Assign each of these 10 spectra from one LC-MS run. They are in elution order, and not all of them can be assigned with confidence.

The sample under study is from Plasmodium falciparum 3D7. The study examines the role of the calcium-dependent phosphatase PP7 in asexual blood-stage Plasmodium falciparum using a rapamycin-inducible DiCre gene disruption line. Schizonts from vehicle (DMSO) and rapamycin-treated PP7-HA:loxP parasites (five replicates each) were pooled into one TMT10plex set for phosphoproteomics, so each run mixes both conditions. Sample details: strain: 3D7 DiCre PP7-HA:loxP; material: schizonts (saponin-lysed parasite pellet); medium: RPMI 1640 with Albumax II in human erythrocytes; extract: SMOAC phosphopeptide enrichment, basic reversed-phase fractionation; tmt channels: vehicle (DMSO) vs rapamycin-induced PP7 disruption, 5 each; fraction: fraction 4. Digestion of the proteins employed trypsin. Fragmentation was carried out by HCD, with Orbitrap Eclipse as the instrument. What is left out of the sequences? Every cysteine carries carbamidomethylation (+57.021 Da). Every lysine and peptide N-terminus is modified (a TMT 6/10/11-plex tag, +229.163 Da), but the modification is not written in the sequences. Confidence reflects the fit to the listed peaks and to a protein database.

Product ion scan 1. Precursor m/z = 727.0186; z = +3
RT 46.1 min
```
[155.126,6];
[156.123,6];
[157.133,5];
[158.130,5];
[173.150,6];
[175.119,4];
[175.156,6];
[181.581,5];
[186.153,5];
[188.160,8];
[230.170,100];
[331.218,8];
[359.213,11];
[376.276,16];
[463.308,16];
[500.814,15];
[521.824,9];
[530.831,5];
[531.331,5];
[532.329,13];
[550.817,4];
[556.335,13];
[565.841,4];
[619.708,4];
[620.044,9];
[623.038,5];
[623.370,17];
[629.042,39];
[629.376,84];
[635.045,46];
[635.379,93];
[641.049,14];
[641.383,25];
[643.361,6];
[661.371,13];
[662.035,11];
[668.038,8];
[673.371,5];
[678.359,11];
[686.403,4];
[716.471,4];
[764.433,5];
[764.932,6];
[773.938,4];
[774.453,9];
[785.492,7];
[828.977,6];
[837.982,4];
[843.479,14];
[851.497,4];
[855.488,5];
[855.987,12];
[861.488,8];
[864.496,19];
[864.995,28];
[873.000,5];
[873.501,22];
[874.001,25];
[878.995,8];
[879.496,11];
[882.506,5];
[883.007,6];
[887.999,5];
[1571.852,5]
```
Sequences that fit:
  EKS[Phospho]TRS[Phospho]IES[Phospho]SK [about even, 45%]
  EKS[Phospho]T[Phospho]RSIES[Phospho]SK [less likely, 25%]
  EKST[Phospho]RS[Phospho]IES[Phospho]SK [less likely, 15%]
The peaks do not settle the modification site.
Taxon: Plasmodium falciparum; Observed mass: 2178.034 Da
What each peak is for the leading candidate: 230.170 [tag ion]; 331.218 [a1]; 359.213 [b1]; 376.276 [y1]; 463.308 [y2]; 521.824 [b5-H3PO4(2+)]; 532.329 [y3-H3PO4]; 661.371 [y4-H3PO4]; 716.471 [b2]; 774.453 [y5-H3PO4]; 785.492 [b3-H3PO4]; 855.488 [a3]

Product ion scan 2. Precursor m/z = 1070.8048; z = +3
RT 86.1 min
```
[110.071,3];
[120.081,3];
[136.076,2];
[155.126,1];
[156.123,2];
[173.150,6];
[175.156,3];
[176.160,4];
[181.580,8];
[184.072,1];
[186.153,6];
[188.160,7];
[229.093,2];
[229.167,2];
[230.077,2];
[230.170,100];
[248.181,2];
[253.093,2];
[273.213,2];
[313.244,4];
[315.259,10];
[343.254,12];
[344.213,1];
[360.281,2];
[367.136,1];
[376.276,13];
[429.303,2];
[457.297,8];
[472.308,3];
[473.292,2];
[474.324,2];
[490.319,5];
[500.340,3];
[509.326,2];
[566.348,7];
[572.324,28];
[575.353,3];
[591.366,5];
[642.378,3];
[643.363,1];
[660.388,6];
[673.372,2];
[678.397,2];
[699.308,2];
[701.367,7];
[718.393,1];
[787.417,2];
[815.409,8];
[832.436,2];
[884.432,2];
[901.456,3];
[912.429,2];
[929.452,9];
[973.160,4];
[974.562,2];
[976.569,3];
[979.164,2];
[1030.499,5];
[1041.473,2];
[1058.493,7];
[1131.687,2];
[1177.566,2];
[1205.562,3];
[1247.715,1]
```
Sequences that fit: no confident match
Observed mass: 3209.393 Da

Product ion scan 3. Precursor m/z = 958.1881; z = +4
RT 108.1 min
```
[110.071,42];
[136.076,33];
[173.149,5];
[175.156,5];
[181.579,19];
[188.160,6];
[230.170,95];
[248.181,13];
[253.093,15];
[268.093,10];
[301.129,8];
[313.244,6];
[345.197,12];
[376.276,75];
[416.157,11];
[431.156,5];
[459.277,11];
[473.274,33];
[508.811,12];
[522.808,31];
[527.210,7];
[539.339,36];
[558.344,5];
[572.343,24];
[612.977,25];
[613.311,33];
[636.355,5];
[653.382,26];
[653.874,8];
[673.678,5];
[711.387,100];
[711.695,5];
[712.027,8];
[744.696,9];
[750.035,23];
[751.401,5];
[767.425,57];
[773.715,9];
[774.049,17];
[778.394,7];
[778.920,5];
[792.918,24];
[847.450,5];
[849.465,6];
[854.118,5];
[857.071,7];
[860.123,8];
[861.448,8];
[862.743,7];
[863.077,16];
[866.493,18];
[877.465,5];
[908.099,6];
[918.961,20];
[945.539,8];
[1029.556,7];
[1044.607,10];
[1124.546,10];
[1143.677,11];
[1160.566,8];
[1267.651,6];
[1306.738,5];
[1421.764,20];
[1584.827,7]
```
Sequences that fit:
  DKNEVVYDYHDIS[Phospho]NDATS[Phospho]DYVNNYK as its M+1 isotope [about even, 50%]
  DKNEVVYDYHDIS[Phospho]NDAT[Phospho]SDYVNNYK as its M+1 isotope [about even, 40%]
  DKNEVVYDYHDISNDAT[Phospho]S[Phospho]DYVNNYK as its M+1 isotope [less likely, 10%]
The peaks do not settle the modification site.
Taxon: Plasmodium falciparum; Observed mass: 3828.723 Da (M+1 peak)
What each peak is for the leading candidate: 110.071 [immonium H]; 136.076 [immonium Y]; 230.170 [tag ion]; 253.093 [int HD]; 301.129 [int YH]; 345.197 [b1]; 376.276 [y1]; 416.157 [int DYH]; 473.274 [b4(2+)]; 522.808 [b5(2+)]; 539.339 [y2]; 572.343 [b6(2+)]; 612.977 [b11(3+)]; 613.311 [b11(3+) iso1]; 636.355 [y3-NH3]; 653.382 [y3]; 653.874 [b7(2+)]; 711.387 [b8(2+)]; 767.425 [y4]; 792.918 [b9(2+)]; 849.465 [y5-NH3]; 861.448 [b10(2+)]; 866.493 [y5]; 918.961 [b11(2+)]; 945.539 [b4]; 1029.556 [y6]; 1044.607 [b5]; 1124.546 [b15-H3PO4(2+)]; 1143.677 [b6]; 1306.738 [b7]; 1421.764 [b8]; 1584.827 [b9]

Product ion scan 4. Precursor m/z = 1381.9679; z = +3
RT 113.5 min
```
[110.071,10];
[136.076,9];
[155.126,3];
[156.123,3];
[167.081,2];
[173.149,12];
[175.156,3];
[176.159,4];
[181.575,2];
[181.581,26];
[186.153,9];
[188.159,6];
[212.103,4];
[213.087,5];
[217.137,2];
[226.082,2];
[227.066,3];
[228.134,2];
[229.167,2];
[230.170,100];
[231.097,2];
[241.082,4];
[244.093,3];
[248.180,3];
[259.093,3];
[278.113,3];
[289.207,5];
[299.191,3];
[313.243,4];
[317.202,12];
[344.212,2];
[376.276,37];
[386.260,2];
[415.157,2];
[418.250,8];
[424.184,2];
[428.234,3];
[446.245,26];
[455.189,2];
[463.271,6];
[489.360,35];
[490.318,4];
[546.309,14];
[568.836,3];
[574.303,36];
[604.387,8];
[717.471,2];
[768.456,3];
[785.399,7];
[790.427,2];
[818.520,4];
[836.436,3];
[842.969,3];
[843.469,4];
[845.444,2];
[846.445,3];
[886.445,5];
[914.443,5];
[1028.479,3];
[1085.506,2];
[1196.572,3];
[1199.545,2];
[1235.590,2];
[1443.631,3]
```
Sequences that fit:
  SEQPNENGNENYMIDDLPS[Phospho]NKS[Phospho]NDTLDIK as its M+2 isotope [less likely, 35%]
  SEQPNENGNENY[Phospho]MIDDLPSNKS[Phospho]NDTLDIK as its M+2 isotope [less likely, 30%]
  SEQPNENGNENY[Phospho]MIDDLPS[Phospho]NKSNDTLDIK as its M+2 isotope [less likely, 10%]
  SEQPNENGNEN[Deamidated]Y[Phospho]MIDDLPS[Phospho]NKSNDTLDIK as its M+1 isotope [less likely, 5%]
Taxon: Plasmodium falciparum; Observed mass: 4142.882 Da (M+2 peak)
What each peak is for the leading candidate: 136.076 [immonium Y]; 212.103 [int PN]; 226.082 [int NE-H2O]; 230.170 [tag ion]; 244.093 [int NE]; 278.113 [int NY]; 289.207 [a1]; 317.202 [b1]; 376.276 [y1]; 415.157 [int NENG]; 418.250 [a2]; 428.234 [b2-H2O]; 446.245 [b2]; 455.189 [int PNEN]; 489.360 [y2]; 546.309 [a3]; 574.303 [b3]; 604.387 [y3]; 717.471 [y4]; 785.399 [b5]; 818.520 [y5]; 886.445 [a6]; 914.443 [b6]; 1028.479 [b7]; 1085.506 [b8]; 1196.572 [y8-H2O]; 1199.545 [b9]

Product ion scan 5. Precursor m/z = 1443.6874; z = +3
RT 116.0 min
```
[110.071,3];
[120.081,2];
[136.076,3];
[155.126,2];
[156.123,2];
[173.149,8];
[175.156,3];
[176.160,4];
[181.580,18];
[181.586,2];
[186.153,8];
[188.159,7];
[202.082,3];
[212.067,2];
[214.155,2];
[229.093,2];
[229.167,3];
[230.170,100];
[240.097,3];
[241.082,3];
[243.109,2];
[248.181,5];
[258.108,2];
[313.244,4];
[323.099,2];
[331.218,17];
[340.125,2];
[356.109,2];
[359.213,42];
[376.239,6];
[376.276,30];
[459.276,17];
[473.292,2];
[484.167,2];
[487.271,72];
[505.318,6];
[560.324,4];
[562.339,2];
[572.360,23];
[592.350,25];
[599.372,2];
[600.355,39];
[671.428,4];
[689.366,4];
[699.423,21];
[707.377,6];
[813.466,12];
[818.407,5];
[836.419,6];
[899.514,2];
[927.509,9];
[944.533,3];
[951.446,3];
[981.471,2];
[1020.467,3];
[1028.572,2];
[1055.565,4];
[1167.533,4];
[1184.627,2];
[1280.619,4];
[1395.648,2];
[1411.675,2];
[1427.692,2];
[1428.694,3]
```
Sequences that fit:
  EQIVNNQQEDINSNLYEESKDIFS[Phospho]DEDSEK as its M+2 isotope [almost certain, 99%]
Taxon: Plasmodium falciparum; Observed mass: 4328.040 Da (M+2 peak)
What each peak is: 120.081 [immonium F]; 136.076 [immonium Y]; 202.082 [int NS]; 229.093 [int NN]; 230.170 [tag ion]; 240.097 [int QE-H2O]; 243.109 [int NQ]; 258.108 [int QE]; 331.218 [a1]; 359.213 [b1]; 376.276 [y1]; 459.276 [a2]; 473.292 [int KD]; 487.271 [b2]; 505.318 [y2]; 560.324 [int SKD]; 572.360 [a3]; 592.350 [y3]; 600.355 [b3]; 671.428 [a4]; 689.366 [y4-H2O]; 699.423 [b4]; 707.377 [y4]; 813.466 [b5]; 818.407 [y5-H2O]; 836.419 [y5]; 899.514 [a6]; 927.509 [b6]; 951.446 [y6]; 1020.467 [y7-H3PO4]; 1055.565 [b7]; 1167.533 [y8-H3PO4]; 1280.619 [y9-H3PO4]; 1395.648 [y10-H3PO4]; 1427.692 [b10]; 1428.694 [b10 iso1]

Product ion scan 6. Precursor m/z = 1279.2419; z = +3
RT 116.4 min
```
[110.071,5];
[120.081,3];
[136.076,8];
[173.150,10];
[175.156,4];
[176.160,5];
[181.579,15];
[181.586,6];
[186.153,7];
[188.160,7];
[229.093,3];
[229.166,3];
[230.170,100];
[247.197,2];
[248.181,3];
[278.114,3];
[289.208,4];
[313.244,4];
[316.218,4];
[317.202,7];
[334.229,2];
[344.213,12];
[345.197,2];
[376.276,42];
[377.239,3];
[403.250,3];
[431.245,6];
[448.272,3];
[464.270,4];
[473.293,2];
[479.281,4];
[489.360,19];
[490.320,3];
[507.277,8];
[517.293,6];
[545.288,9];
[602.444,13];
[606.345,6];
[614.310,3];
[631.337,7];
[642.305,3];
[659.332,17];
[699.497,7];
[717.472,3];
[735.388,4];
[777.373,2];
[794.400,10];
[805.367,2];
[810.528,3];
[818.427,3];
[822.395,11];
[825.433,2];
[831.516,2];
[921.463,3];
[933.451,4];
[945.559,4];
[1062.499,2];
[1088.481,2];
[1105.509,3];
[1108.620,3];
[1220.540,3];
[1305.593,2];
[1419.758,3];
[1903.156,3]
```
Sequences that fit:
  SNNNYVS[Phospho]DDTNEKDSDY[Phospho]FYNNDILK as its M+1 isotope [about even, 60%]
  SNNNYVS[Phospho]DDTNEKDS[Phospho]DYFYNNDILK as its M+1 isotope [less likely, 20%]
  SNNNYVS[Phospho]DDT[Phospho]NEKDSDYFYNNDILK as its M+1 isotope [less likely, 5%]
The peaks do not settle the modification site.
Taxon: Plasmodium falciparum; Observed mass: 3834.704 Da (M+1 peak)
What each peak is for the leading candidate: 120.081 [immonium F]; 136.076 [immonium Y]; 230.170 [tag ion]; 289.208 [a1]; 317.202 [b1]; 376.276 [y1]; 403.250 [a2]; 431.245 [b2]; 489.360 [y2]; 517.293 [a3]; 545.288 [b3]; 602.444 [y3]; 631.337 [a4]; 642.305 [b4-NH3]; 659.332 [b4]; 717.472 [y4]; 794.400 [a5]; 805.367 [b5-NH3]; 822.395 [b5]; 831.516 [y5]; 921.463 [b6]; 945.559 [y6]; 1062.499 [b15-H3PO4(2+)]; 1105.509 [b8-H3PO4]; 1108.620 [y7]; 1220.540 [b9-H3PO4]

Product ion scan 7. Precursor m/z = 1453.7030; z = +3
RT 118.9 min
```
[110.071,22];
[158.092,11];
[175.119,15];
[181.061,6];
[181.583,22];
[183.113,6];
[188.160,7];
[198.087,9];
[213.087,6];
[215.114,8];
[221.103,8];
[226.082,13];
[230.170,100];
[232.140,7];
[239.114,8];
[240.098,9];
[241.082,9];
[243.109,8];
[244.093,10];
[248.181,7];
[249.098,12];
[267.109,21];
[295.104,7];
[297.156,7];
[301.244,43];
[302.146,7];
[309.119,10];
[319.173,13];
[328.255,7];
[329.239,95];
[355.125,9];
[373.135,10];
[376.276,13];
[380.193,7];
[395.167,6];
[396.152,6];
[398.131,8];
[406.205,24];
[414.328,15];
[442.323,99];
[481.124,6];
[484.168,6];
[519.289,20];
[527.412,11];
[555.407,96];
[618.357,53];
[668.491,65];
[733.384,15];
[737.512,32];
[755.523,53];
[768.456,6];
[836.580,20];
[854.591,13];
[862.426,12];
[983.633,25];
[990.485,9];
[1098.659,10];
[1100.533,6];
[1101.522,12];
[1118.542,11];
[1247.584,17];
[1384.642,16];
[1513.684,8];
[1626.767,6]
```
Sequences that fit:
  VILLSVEN[Deamidated]GNQVNEEENQS[Phospho]QVVLEHEQQEDVLSSGR [more likely than not, 75%]
  VILLSVENGNQVNEEENQS[Phospho]QVVLEHEQQEDVLSSGR as its M+1 isotope [less likely, 10%]
The 1 Da shift has two readings: isotope or deamidation.
Taxon: Plasmodium falciparum; Observed mass: 4358.087 Da
What each peak is for the leading candidate: 110.071 [immonium H]; 158.092 [y1-NH3]; 175.119 [y1]; 215.114 [y2-NH3]; 226.082 [int NE-H2O]; 230.170 [tag ion]; 232.140 [y2]; 239.114 [int EH-CO]; 243.109 [int NQ]; 244.093 [int NE]; 249.098 [int EH-H2O]; 267.109 [int EH]; 301.244 [a1]; 302.146 [y3-NH3]; 319.173 [y3]; 329.239 [b1]; 355.125 [int NEE-H2O]; 373.135 [int NEE]; 380.193 [int LEH]; 395.167 [int HEQ]; 396.152 [int EHE]; 406.205 [y4]; 414.328 [a2]; 442.323 [b2]; 519.289 [y5]; 527.412 [a3]; 555.407 [b3]; 618.357 [y6]; 668.491 [b4]; 733.384 [y7]; 737.512 [b5-H2O]; 755.523 [b5]; 836.580 [b6-H2O]; 854.591 [b6]; 862.426 [y8]; 983.633 [b7]; 990.485 [y9]; 1098.659 [b8]; 1100.533 [y10-H2O]; 1101.522 [y10-NH3]; 1118.542 [y10]; 1247.584 [y11]; 1384.642 [y12]; 1513.684 [y13]; 1626.767 [y14]

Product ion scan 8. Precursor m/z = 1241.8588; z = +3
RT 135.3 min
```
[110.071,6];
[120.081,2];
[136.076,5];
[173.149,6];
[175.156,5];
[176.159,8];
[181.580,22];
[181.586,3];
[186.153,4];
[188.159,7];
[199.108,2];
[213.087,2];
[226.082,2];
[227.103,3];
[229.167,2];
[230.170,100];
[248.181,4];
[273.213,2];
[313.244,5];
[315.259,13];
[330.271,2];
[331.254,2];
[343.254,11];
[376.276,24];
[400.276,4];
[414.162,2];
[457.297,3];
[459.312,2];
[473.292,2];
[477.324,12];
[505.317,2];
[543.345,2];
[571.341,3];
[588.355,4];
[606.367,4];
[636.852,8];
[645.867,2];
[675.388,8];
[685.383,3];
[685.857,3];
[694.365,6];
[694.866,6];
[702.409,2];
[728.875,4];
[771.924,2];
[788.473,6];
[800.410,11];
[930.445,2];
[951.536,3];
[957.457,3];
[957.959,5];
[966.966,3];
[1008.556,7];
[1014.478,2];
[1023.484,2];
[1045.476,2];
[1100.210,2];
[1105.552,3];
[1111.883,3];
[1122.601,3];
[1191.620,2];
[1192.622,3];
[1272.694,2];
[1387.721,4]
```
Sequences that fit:
  IGGNNDKDDS[Phospho]LS[Phospho]CDNIS[Phospho]NGYLS[Phospho]ETK [almost certain, 99%]
Taxon: Plasmodium falciparum; Observed mass: 3722.555 Da
What each peak is: 136.076 [immonium Y]; 230.170 [tag ion]; 315.259 [a1]; 343.254 [b1]; 376.276 [y1]; 400.276 [b2]; 457.297 [b3]; 459.312 [y2-H2O]; 477.324 [y2]; 543.345 [a4]; 571.341 [b4]; 588.355 [y3-H2O]; 606.367 [y3]; 636.852 [b8(2+)]; 675.388 [y4-H3PO4]; 685.383 [b5]; 685.857 [b9-NH3(2+)]; 694.365 [b9(2+)]; 694.866 [b9(2+) iso1]; 728.875 [b10-H3PO4(2+)]; 788.473 [y5-H3PO4]; 800.410 [b6]; 951.536 [y6-H3PO4]; 1008.556 [y7-H3PO4]; 1122.601 [y8-H3PO4]; 1272.694 [b8]; 1387.721 [b9]

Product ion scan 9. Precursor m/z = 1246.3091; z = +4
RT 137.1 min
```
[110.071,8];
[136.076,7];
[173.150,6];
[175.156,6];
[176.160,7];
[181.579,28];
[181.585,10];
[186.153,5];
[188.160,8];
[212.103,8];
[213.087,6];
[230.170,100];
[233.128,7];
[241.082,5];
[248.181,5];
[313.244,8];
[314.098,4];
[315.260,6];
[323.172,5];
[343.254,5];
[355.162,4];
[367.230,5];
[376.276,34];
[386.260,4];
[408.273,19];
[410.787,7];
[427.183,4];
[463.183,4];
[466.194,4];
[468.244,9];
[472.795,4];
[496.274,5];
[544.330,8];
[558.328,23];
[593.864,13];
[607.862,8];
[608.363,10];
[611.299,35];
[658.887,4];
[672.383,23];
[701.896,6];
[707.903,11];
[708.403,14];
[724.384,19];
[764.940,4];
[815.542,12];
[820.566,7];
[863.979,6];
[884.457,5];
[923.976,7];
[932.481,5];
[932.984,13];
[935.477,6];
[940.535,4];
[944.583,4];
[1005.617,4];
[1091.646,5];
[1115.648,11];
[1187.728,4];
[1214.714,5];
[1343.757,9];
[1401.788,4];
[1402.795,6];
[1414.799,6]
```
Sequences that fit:
  LKDEGNVEALT[Phospho]DDGEEGS[Phospho]IDEADPYSDYFS[Phospho]SDSKK [less likely, 25%]
  LKDEGNVEALT[Phospho]DDGEEGS[Phospho]IDEADPYSDYFSS[Phospho]DSKK [less likely, 25%]
The peaks do not settle the modification site.
Observed mass: 4981.207 Da
What each peak is for the leading candidate: 136.076 [immonium Y]; 230.170 [tag ion]; 315.260 [a1]; 343.254 [b1]; 376.276 [y1]; 408.273 [b3(2+)]; 410.787 [y3(2+)]; 463.183 [int DPYS]; 472.795 [b4(2+)]; 558.328 [b6(2+)]; 607.862 [b7(2+)]; 608.363 [b7(2+) iso1]; 672.383 [b8(2+)]; 707.903 [b9(2+)]; 708.403 [b9(2+) iso1]; 815.542 [b3]; 820.566 [y3]; 932.481 [y12-H3PO4(2+)]; 944.583 [b4]; 1091.646 [y6-H3PO4]; 1115.648 [b6]; 1214.714 [b7]; 1343.757 [b8]; 1401.788 [y8-H3PO4]; 1402.795 [y8-H3PO4 iso1]; 1414.799 [b9]

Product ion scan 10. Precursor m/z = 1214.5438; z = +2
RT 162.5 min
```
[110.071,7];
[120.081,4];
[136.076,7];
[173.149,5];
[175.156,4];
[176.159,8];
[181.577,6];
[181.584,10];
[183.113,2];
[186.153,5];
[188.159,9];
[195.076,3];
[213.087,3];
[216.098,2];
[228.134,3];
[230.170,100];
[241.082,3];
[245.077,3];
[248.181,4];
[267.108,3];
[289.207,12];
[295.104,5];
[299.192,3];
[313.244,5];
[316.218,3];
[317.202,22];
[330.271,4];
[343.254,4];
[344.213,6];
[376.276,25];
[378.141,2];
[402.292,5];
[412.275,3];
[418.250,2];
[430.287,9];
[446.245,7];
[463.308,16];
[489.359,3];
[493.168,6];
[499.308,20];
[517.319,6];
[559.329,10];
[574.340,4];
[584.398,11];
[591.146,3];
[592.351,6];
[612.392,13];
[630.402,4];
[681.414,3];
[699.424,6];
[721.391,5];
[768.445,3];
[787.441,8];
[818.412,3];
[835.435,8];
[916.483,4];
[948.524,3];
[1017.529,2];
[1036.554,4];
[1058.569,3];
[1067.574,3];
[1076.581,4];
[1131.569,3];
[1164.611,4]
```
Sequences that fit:
  SLSLS[Phospho]S[Phospho]TTS[Phospho]FINEESK [less likely, 35%]
  SLSLS[Phospho]ST[Phospho]TS[Phospho]FINEESK [less likely, 15%]
  SLSLS[Phospho]STT[Phospho]S[Phospho]FINEESK [less likely, 15%]
  SLSLS[Phospho]S[Phospho]TT[Phospho]SFINEESK [less likely, 5%]
The peaks do not settle the modification site.
Observed mass: 2427.073 Da
What each peak is for the leading candidate: 120.081 [immonium F]; 230.170 [tag ion]; 289.207 [a1]; 317.202 [b1]; 376.276 [y1]; 402.292 [a2]; 412.275 [b2-H2O]; 430.287 [b2]; 463.308 [y2]; 499.308 [b3-H2O]; 517.319 [b3]; 574.340 [y3-H2O]; 592.351 [y3]; 612.392 [b4-H2O]; 630.402 [b4]; 699.424 [b5-H3PO4]; 721.391 [y4]; 818.412 [y5-NH3]; 835.435 [y5]; 948.524 [y6]; 1164.611 [y8-H3PO4]